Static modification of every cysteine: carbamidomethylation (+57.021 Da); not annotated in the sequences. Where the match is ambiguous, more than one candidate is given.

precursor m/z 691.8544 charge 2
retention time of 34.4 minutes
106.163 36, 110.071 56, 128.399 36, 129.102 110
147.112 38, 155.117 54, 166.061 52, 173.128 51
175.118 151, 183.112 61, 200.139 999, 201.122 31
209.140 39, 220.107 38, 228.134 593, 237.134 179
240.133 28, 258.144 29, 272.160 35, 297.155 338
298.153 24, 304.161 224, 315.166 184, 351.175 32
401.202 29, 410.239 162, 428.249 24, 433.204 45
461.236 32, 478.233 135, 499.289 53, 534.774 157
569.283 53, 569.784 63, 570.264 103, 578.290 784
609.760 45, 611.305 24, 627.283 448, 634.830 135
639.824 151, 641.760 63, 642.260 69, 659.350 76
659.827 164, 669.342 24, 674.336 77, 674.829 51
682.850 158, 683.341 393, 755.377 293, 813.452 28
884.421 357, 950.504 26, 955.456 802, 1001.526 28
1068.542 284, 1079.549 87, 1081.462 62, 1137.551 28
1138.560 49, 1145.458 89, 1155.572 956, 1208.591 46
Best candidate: NISIAEKGHEER
Confidence in the match: almost certain, 99%
Annotation: 200.139 a2, 1155.572 y10, 955.456 y8, 578.290 y10(2+), 228.134 b2, 627.283 y5, 683.341 p-17(2+), 884.421 y7, 297.155 b3-18, 755.377 y6, 1068.542 y9, 304.161 y2, 315.166 b3, 410.239 b4-18, 682.850 p-18(2+), 534.774 y9(2+), 175.118 y1, 634.830 y11(2+), 478.233 y8(2+), 570.264 y4, 1079.549 b10, 569.784 y10-18(2+) iso1, 183.112 int IS-18, 110.071 imm H, 499.289 b5, 569.283 y10-18(2+), 173.128 int IS-28, 1208.591 b11, 433.204 y3, 272.160 int SIA, 201.122 int IS, 401.202 int SIAE, 258.144 int EK, 240.133 int EK-18, 813.452 b8, 950.504 b9, 611.305 b6-17, 428.249 b4

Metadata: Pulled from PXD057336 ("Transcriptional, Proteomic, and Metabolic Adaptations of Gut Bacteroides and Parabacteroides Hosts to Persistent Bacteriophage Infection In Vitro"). Enzyme used for proteolysis: trypsin. Data were collected with HCD fragmentation on Orbitrap Exploris 480.